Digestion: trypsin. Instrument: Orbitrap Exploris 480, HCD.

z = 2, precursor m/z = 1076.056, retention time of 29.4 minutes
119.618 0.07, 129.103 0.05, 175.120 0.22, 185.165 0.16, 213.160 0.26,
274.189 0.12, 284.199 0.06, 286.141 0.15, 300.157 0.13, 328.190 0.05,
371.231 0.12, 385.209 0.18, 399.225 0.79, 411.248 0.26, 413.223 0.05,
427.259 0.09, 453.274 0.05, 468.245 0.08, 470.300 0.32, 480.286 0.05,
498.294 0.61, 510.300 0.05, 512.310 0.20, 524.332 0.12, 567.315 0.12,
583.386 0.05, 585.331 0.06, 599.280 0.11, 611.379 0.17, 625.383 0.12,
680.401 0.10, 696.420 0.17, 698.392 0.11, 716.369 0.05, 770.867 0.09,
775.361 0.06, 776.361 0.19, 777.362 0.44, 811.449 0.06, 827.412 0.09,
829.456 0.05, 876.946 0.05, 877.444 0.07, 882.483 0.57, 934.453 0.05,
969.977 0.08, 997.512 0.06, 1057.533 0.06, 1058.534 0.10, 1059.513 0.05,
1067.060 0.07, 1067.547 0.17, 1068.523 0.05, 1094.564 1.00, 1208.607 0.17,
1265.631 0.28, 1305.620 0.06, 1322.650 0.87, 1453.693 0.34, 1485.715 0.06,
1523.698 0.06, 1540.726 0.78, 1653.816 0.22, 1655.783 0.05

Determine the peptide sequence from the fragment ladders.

Neutral precursor mass: 2150.097 Da, from m/z 1076.056 at charge 2+.

Start at 19.018 (water plus a proton) and follow the y series from the C-terminus:
y1 175.120: +156.102 = R
y2 274.189: +99.069 = V
y3 411.248: +137.059 = H
y4 524.332: +113.084 = L/I
y5 625.383: +101.051 = T
y6 696.420: +71.037 = A
y? 882.483: +186.063 = a gap consistent with W, or A + D, or E + G
y? 997.512: +115.029 = D
y? 1094.564: +97.052 = P
y? 1208.607: +114.043 = N
y? 1265.631: +57.024 = G
y? 1322.650: +57.019 = G
y? 1453.693: +131.043 = M
y? 1540.726: +87.033 = S
y? 1653.816: +113.090 = L/I
Subtract the last y ion from the whole peptide (MH+): 497.29 = a gap, left open

We read the b series from the N-terminus, starting from a proton (1.007):
b2 213.160: +212.153 = a gap consistent with L/I + V
b3 284.199: +71.039 = A
b4 399.225: +115.026 = D
b5 498.294: +99.069 = V
b6 611.379: +113.085 = L/I
b8 829.456: +218.077 = a gap consistent with A + M(+15.99), or M + S
b? 1057.533: +228.077 = a gap consistent with M + P, or N + N

Putting the steps together: (212.153 Da)ADVLSMGGNPD(186.063 Da)ATLHVR. This is not a full sequence. L stands for leucine or isoleucine, which have the same mass.

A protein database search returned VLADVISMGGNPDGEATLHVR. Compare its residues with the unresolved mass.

VL weighs 212.152, for the gap of 212.153.
GE weighs 186.064, for the gap of 186.063.
The peptide's calculated mass is 2150.079 Da.

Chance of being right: 99%
Annotation: 175.12 (y1), 274.19 (y2), 411.25 (y3), 524.33 (y4), 625.38 (y5), 696.42 (y6), 882.48 (y8), 997.51 (y9), 1094.56 (y10), 1208.61 (y11), 1265.63 (y12), 1322.65 (y13), 1453.69 (y14), 1540.73 (y15), 770.87 (y15++), 1653.82 (y16), 827.41 (y16++), 876.95 (y17++), 934.45 (y18++), 969.98 (y19++), 213.16 (b2), 284.20 (b3), 399.23 (b4), 498.29 (b5), 611.38 (b6), 829.46 (b8), 1057.53 (b11), 1305.62 (y13-NH3), 1523.70 (y15-NH3), 480.29 (b5-H2O), 680.40 (b7-H2O), 811.45 (b8-H2O), 185.17 (a2), 371.23 (a4), 470.30 (a5), 583.39 (a6), 1067.55 (parent-NH3++), 286.14 (ADV internal), 300.16 (LAD internal), 328.19 (DVI internal), 877.44 (y17++ isotope)